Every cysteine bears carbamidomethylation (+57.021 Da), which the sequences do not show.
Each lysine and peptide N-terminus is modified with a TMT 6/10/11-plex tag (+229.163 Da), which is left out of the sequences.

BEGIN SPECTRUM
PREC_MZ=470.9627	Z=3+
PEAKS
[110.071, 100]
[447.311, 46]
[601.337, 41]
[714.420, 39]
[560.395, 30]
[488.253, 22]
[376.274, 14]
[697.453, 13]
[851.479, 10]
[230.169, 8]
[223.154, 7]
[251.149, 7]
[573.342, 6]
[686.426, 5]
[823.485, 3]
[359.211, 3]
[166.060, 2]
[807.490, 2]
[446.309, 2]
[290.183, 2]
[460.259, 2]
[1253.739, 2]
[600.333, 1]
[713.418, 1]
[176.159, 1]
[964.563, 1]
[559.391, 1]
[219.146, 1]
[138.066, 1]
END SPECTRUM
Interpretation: EELIHLAK, confident, 99%
Modified residues: only the fixed ones | Formula: C59[13C]8H113N13[15N]2O17 | Error: +1.0 ppm | Intensity explained: 95% | Bond coverage: 7 of 7 | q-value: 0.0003 | Protein: 14-3-3 domain-containing protein (NEMVEDRAFT_v1g165473, A7S252) | Position in protein: 12-19 | Species: Nematostella vectensis | Measured neutral mass: 1409.866 Da
Peak labels:
mz,ion
376.274,y1
447.311,y2
560.395,y3
697.453,y4
359.211,b1
488.253,b2
601.337,b3
714.420,b4
851.479,b5
964.563,b6
460.259,a2
573.342,a3
686.426,a4
823.485,a5
223.154,internal IH-CO
251.149,internal IH
110.071,Imm-H
230.169,cleaved tag

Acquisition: The sample originates from Nematostella vectensis. Experimental condition: material: decellularized mesoglea (extracellular matrix). Digest: trypsin. Measured on Q Exactive.